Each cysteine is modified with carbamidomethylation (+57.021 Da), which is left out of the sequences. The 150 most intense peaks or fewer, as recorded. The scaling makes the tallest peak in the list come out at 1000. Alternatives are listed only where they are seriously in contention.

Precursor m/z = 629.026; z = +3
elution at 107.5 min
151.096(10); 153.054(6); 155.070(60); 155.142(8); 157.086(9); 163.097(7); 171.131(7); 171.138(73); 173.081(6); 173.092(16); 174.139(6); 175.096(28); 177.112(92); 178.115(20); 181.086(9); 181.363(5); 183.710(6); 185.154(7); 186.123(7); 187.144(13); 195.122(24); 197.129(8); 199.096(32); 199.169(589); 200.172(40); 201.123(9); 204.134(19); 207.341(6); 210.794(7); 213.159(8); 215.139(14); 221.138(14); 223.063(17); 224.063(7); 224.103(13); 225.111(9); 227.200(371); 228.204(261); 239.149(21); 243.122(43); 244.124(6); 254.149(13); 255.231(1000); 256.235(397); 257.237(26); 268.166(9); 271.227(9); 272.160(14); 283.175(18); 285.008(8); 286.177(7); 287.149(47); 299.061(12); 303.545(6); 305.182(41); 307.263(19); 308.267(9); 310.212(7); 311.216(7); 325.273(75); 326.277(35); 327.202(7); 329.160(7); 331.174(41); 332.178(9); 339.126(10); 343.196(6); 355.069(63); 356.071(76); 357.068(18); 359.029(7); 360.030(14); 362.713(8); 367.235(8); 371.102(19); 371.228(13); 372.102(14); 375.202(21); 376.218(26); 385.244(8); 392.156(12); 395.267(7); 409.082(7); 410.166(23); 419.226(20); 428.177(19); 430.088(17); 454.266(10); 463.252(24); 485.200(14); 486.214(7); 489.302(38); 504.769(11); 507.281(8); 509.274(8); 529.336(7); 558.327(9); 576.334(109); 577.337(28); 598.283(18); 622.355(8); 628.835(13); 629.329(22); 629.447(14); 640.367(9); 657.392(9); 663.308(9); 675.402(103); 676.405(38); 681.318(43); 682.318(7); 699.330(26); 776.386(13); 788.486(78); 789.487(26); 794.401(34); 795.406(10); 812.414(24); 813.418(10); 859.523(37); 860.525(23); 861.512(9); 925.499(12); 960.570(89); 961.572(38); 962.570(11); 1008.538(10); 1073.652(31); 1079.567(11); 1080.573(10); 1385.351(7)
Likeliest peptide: DGPSAGITIITALVSLATGK
Reliability: 99%
Other candidates: none found
Modifications: none | Chemical formula: C83H145N21O28 | Theoretical neutral mass: 1884.0568 Da | Matched intensity: 21% | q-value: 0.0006 | Neutral mass: 1884.056 Da
Peak assignments: 186.12 y2-H2O | 204.13 y2 | 254.15 internal GIT-H2O | 268.17 internal ITA-H2O | 272.16 internal GIT | 286.18 internal ITA | 305.18 y3 | 339.13 b4-H2O | 343.20 internal AGIT | 371.23 internal ALVS | 376.22 y4 | 385.24 internal GITI | 410.17 b5-H2O | 428.18 b5 | 485.20 b6 | 489.30 y5 | 558.33 y6-H2O | 576.33 y6 | 577.34 y6 13C | 598.28 b7 | 657.39 y7-H2O | 675.40 y7 | 676.41 y7 13C | 681.32 b8-H2O | 682.32 b8-H2O 13C | 699.33 b8 | 788.49 y8 | 789.49 y8 13C | 794.40 b9-H2O | 795.41 b9-H2O 13C | 812.41 b9 | 813.42 b9 13C | 859.52 y9 | 860.53 y9 13C | 925.50 b10 | 960.57 y10 | 961.57 y10 13C | 962.57 y10 13C2 | 1008.54 b11-H2O | 1073.65 y11 | 1079.57 b12-H2O | 1080.57 b12-H2O 13C

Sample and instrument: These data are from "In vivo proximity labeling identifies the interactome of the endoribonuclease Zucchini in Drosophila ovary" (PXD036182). Organism of origin: Drosophila melanogaster. Sample conditions: material: ovary; genotype: transgenic Zucchini-TurboID; treatment: bait: Zucchini-TurboID; extract: streptavidin-enriched biotinylated peptides. The protease used was trypsin. Fragmentation was carried out by HCD, with Orbitrap Eclipse as the instrument.